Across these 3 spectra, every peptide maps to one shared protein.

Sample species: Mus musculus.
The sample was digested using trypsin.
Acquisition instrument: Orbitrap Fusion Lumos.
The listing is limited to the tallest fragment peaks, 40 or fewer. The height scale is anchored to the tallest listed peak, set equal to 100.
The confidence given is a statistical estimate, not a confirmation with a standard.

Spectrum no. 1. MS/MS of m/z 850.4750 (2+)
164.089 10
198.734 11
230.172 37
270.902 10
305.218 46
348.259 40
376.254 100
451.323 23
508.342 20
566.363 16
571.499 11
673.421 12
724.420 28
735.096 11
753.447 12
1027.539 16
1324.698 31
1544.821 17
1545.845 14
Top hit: (tmtpro)-APSLTSDSEGK(tmtpro) (0.99)
Annotated peaks:
| m/z | ion |
|---|---|
| 376.254 | b1 |
| 305.218 | tag ion |
| 348.259 | a1 |
| 1324.698 | y10 |
| 724.420 | y4 |
| 451.323 | y1 |
| 508.342 | y2 |
| 673.421 | b4 |

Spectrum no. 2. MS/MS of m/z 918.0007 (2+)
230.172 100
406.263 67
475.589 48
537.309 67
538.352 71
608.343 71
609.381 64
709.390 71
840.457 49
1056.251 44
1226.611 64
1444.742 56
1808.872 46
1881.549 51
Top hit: (tmtpro)-TMATMGDTLASK(tmtpro) (0.99)
Annotated peaks:
| m/z | ion |
|---|---|
| 538.352 | y2 |
| 709.390 | b4 |
| 608.343 | b3 |
| 406.263 | b1 |
| 537.309 | b2 |
| 1226.611 | b9 |

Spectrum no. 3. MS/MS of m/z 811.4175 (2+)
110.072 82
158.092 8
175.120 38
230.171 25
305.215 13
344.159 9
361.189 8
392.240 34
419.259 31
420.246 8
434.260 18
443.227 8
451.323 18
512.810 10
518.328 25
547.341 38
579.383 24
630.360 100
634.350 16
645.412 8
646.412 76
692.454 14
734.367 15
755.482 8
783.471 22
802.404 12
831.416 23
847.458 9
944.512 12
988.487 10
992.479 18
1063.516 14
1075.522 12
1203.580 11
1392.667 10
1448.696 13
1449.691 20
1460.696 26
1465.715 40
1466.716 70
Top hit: (tmtpro)-NQSWGDAVVGER (0.99)
Annotated peaks:
| m/z | ion |
|---|---|
| 630.360 | y6 |
| 175.120 | y1 |
| 419.259 | b1 |
| 992.479 | b6 |
| 634.350 | b3 |
| 1063.516 | b7 |
| 305.215 | tag ion |
| 1075.522 | y10 |
| 802.404 | y8 |
| 1203.580 | y11 |
| 988.487 | y9 |
| 344.159 | y3-NH3 |
| 443.227 | y4-NH3 |
| 158.092 | y1-NH3 |

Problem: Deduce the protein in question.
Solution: Protein transport protein Sec16A (Sec16a, E9QAT4).